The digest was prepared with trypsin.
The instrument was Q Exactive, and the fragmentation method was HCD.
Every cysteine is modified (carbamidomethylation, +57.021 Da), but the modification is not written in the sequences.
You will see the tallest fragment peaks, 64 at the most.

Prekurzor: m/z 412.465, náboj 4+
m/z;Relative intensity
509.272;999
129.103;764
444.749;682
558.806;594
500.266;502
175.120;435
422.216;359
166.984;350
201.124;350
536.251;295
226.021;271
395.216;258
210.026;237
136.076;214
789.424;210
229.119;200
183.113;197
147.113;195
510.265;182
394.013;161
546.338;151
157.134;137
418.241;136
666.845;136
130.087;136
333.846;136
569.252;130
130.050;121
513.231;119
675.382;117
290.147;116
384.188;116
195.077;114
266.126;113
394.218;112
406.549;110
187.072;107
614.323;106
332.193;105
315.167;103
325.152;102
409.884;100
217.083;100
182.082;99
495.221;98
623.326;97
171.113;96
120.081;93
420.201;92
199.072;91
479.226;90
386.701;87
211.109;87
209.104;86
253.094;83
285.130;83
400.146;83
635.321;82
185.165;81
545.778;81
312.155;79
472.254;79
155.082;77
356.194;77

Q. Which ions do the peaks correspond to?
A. b2 (171.11), y1 (175.12), SE-H2O internal (199.07), EV-CO internal (201.12), EV-H2O internal (211.11), SE internal (217.08), EV internal (229.12), y2 (290.15), b4 (315.17), b5-H2O (384.19), y6-NH3²⁺ (386.70), y6²⁺ (395.22), y3 (418.24), y7²⁺ (444.75), y8-H2O²⁺ (500.27), y8²⁺ (509.27), b6-H2O (513.23), y4 (546.34), y9²⁺ (558.81), y10-H2O²⁺ (614.32), y10²⁺ (623.33), y11²⁺ (666.85), y5 (675.38), y6 (789.42)

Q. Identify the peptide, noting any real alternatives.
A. IGGSSEVEVNEKKDR (99%)

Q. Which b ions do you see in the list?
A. b2 and b4.